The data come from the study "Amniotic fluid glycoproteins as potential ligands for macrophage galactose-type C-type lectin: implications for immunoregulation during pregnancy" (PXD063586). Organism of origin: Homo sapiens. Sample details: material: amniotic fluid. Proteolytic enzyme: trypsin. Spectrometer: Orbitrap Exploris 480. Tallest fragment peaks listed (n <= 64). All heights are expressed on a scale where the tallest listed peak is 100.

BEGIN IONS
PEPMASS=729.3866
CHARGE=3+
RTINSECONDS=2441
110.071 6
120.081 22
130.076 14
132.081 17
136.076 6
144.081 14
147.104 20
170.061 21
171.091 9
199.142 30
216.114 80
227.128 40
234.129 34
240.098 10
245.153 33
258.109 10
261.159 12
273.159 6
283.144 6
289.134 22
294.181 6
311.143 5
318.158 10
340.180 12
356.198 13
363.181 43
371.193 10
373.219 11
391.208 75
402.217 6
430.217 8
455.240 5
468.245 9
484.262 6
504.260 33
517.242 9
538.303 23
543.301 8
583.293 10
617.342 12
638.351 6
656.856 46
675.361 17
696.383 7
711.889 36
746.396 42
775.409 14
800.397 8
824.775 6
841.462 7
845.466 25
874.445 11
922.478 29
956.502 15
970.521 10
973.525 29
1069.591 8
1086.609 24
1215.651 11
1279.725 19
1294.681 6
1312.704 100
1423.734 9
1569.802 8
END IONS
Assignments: 110.071 Imm-H, 120.081 Imm-F, 216.114 a1, 240.098 EQ-H2O internal, 258.109 EQ internal, 261.159 FL internal, 294.181 y2, 363.181 a2, 371.193 LEQ internal, 455.240 VAHF internal, 468.245 LEQP internal, 504.260 b3, 538.303 y4, 617.342 b4, 638.351 PEIQVA internal, 656.856 y11²⁺, 675.361 y5, 845.466 y7, 874.445 b6, 956.502 y8-NH3, 973.525 y8, 1069.591 y9-NH3, 1086.609 y9, 1215.651 y10, 1312.704 y11, 1423.734 b11-NH3, 1569.802 y13
Possible sequences:
1. (cam)-WFLLEQPEIQVAHFPFK (confidence 70%)
Precursor neutral mass: 2185.138 Da